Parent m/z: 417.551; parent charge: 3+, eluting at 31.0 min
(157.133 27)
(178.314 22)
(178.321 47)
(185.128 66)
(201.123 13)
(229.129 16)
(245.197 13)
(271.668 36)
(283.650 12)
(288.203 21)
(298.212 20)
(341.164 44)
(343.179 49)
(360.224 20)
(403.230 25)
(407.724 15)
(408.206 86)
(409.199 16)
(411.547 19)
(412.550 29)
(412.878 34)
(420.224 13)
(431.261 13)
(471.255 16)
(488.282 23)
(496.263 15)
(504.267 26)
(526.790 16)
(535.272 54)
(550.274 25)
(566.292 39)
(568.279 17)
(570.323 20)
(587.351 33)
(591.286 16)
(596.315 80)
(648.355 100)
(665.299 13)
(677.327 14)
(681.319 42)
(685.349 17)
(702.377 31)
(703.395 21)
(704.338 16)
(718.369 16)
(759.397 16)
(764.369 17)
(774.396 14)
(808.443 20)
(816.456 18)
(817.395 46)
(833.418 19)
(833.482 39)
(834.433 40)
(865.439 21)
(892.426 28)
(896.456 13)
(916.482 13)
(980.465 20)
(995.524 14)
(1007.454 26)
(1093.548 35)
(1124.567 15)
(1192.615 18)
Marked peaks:
  288.203 y2 +LR
  403.230 y3 +D
  566.292 y4 +Y
  283.650 y4^2+
  681.319 y5 +D
  341.164 y5^2+
  550.274 z4
  665.299 z5 +D
  764.369 z6 +V
  892.426 z8 +AG
  1007.454 z9 +D
  568.279 z10^2+ +K
  471.255 b5
  570.323 b6 +V
  685.349 b7 +D
  343.179 b7^2+
  245.197 c2 +VK
  360.224 c3 +D
  431.261 c4 +A
  488.282 c5 +G
  587.351 c6 +V
  702.377 c7 +D
  865.439 c8 +Y
  980.465 c9 +D
  1093.548 c10 +L
  411.547 precursor-H2O^3+
Top candidate: VKDAGVDYDLR [very strong]
PTMs: none
Elemental formula: C54H87N15O19
Bond coverage: 10 of 10
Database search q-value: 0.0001

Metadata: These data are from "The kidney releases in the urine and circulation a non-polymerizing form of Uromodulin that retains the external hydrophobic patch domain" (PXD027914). Sample details: organism: Homo sapiens; method: Orbitrap Fusion Lumos, trypsin digest, EThcD. The protease here was trypsin. The method of fragmentation was EThcD.